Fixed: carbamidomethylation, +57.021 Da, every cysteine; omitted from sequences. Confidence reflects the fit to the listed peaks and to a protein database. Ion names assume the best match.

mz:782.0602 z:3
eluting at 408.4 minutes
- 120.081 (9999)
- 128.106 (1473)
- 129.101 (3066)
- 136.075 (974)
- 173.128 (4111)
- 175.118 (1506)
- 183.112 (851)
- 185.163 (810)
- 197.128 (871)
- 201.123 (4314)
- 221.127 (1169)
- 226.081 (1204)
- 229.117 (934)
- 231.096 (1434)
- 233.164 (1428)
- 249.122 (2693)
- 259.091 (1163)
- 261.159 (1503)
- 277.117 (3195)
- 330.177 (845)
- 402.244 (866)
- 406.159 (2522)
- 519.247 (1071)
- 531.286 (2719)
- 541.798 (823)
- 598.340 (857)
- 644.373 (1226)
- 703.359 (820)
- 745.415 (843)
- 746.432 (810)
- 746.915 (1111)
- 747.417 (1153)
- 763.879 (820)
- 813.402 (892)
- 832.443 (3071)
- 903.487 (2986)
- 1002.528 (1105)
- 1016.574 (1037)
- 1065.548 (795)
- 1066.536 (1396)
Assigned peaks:
1066.54 y9
763.88 y13^2
813.40 y14^2 +V
201.12 b2 +VT
129.10 y1-H2O
745.42 y6-H2O
183.11 b2-H2O
330.18 b3-H2O
173.13 a2
406.16 int. FEE
519.25 int. FEEL
120.08 F immonium
Suggested sequence: VTFEELVTEMVTSDVELM(+15.99)KK
Estimated probability: 0.55

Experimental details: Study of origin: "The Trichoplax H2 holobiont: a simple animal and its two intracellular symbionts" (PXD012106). Derived from Trichoplax sp. H2. The sample: material: whole animals. Digest: trypsin. Recorded with HCD fragmentation (instrument: Q Exactive).